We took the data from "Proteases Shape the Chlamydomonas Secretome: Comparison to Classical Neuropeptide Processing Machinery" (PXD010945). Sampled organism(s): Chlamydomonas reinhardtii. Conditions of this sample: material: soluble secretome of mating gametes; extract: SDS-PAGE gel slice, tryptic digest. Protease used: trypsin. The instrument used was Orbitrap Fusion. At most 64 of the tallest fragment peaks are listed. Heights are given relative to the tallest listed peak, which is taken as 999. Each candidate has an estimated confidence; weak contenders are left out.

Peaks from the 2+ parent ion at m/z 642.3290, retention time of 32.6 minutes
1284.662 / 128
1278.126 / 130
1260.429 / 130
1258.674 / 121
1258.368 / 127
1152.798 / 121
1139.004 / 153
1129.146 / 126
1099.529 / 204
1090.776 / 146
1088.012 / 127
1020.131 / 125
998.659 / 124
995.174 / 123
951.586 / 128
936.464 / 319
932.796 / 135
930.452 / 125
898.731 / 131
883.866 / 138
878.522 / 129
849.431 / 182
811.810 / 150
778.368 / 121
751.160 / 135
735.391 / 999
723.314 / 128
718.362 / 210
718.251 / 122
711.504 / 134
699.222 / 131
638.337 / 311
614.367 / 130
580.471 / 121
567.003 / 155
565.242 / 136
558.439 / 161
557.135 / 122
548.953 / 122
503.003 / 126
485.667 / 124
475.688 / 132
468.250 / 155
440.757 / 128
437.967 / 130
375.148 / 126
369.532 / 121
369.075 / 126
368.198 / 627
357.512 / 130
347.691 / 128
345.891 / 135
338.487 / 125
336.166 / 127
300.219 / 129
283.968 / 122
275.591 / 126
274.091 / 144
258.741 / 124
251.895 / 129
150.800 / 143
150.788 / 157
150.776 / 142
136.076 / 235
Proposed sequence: ALYSNPPTHGAR, probability 0.90
Modifications: none; Molecular formula: C56H86N18O17; Calculated monoisotopic mass: 1282.6418 Da; Explained intensity: 31%; Source protein: Aspartate aminotransferase (CHLRE_02g097900v5, A8I263); Taxon: Chlamydomonas reinhardtii; Residues whose order the peaks leave open: A1-L2, P7-R12
What each peak is:
136.08  immonium Y
336.17  internal PTH
368.20  y7^2+
638.34  y6
718.36  y7-NH3
735.39  y7
849.43  y8
936.46  y9
1099.53  y10